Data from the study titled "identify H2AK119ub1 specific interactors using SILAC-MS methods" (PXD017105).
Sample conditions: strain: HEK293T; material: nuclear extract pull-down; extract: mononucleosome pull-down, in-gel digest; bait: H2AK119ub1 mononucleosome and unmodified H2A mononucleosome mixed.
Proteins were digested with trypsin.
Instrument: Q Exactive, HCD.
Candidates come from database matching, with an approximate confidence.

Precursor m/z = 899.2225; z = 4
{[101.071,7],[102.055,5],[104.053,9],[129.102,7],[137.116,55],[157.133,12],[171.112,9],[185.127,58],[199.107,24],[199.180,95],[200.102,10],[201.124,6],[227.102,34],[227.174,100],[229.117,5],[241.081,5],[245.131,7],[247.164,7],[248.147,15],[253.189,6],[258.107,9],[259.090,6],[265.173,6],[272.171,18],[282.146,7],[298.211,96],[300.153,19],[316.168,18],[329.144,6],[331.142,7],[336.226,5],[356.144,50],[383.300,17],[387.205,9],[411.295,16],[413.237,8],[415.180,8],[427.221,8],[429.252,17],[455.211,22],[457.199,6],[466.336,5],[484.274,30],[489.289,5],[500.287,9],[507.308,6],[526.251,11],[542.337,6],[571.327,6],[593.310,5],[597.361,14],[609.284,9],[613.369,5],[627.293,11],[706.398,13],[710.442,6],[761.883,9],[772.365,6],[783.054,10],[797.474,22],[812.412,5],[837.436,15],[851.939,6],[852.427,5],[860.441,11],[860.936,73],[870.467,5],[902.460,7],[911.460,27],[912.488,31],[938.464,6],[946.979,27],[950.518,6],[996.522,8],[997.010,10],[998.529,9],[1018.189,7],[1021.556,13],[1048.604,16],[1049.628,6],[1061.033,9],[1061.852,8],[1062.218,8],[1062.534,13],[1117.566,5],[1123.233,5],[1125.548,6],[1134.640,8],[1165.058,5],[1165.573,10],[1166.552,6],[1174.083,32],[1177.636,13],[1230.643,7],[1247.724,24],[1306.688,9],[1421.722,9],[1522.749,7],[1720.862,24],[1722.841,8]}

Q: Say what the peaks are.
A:
- 185.127: y1 +R[Label:13C(6)15N(4)]
- 300.153: y2 +D
- 413.237: y3 +I
- 484.274: y4 +A
- 597.361: y5 +I
- 710.442: y6 +L
- 797.474: y7 +S
- 912.488: y8 +D
- 1048.604: y9 +K[Label:13C(6)15N(2)]
- 1177.636: y10 +E
- 1306.688: y11 +E
- 1421.722: y12 +D
- 1522.749: y13 +T
- 761.883: y13^2+
- 812.412: y14^2+ +T
- 1720.862: y15 +P
- 860.936: y15^2+
- 911.460: y16^2+ +T
- 946.979: y17^2+ +A
- 996.522: y18^2+ +V
- 1061.033: y19^2+ +E
- 1125.548: y20^2+ +E
- 1174.083: y21^2+ +P
- 783.054: y21^3+
- 1018.189: y27^3+
- 1061.852: y28^3+ +M
- 1123.233: y30^3+ +AL
- 227.174: b2 +LL
- 298.211: b3 +A
- 411.295: b4 +L
- 542.337: b5 +M
- 613.369: b6 +A
- 870.467: b8 +QE
- 998.529: b9 +Q
- 1134.640: b10 +K[Label:13C(6)15N(2)]
- 1247.724: b11 +L
- 282.146: y2-H2O
- 851.939: y15-H2O^2+
- 852.427: y15-NH3^2+
- 902.460: y16-H2O^2+
- 938.464: y17-NH3^2+
- 1165.058: y21-H2O^2+
- 1165.573: y21-NH3^2+
- 199.180: a2
- 383.300: a4
- 171.112: internal-VA
- 199.107: internal-TP
- 200.102: internal-AQ
- 201.124: internal-SL
- 227.102: internal-PE
- 229.117: internal-EV
- 241.081: internal-EE-H2O
- 245.131: internal-LM
- 258.107: internal-QE
- 259.090: internal-EE
- 265.173: internal-QK[Label:13C(6)15N(2)]
- 316.168: internal-ALM
- 329.144: internal-AQE
- 331.142: internal-MAQ
- 356.144: internal-PEE
- 387.205: internal-ALMA
- 415.180: internal-PTTD
- 429.252: internal-LALM
- 455.211: internal-PEEV
- 526.251: internal-PEEVA
- 627.293: internal-PEEVAT
- 101.071: imm(Q)
- 102.055: imm(E)
- 104.053: imm(M)

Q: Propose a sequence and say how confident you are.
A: LLALMAQEQK[Label:13C(6)15N(2)]LPEEVATPTTDEEK[Label:13C(6)15N(2)]DSLIAIDR[Label:13C(6)15N(4)] - 99%

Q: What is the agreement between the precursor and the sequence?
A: A theoretical m/z of 899.2262 puts the error at -4.1 ppm.

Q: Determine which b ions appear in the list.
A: b2, b3, b4, b5, b6, b8, b9, b10 and b11.

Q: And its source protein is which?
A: DNA-directed RNA polymerase I subunit RPA1 (POLR1A, O95602), residues 341 to 372.

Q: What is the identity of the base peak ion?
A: Assignment for m/z 227.174: b2, i.e. the first 2 residues (LL), charge 1+.